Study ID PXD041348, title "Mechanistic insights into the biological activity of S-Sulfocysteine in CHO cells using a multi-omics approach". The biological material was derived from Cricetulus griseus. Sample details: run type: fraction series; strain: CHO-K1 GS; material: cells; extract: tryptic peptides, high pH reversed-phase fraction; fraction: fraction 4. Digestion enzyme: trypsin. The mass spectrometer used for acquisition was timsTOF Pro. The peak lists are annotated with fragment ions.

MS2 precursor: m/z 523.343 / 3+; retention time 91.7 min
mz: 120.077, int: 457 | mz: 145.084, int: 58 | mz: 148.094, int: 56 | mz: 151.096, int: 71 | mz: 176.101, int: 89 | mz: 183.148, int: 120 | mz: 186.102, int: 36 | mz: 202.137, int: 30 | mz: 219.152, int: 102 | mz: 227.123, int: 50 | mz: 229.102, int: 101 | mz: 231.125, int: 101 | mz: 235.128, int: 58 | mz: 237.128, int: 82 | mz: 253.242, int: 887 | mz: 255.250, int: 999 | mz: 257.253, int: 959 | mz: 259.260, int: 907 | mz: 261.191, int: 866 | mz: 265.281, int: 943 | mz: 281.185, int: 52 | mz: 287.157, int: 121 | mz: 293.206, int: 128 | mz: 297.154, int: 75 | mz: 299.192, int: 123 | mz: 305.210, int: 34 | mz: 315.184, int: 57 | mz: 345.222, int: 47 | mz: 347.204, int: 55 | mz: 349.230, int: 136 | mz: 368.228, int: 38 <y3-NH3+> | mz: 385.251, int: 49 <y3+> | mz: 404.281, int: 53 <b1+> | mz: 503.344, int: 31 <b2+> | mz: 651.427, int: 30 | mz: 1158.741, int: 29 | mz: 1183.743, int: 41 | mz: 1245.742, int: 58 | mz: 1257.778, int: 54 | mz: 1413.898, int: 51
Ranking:
#1 (tmtpro)-VVFTK(tmtpro)PIR, probability 90%
Modifications: a TMTpro tag on the N-terminus and a TMTpro tag on K5
Chemical formula: C62[13C]14H128N14[15N]4O16
Monoisotopic mass: 1567.0107 Da
Neutral mass: 1567.007 Da
Order taken from the database: F3-K5, P6-R8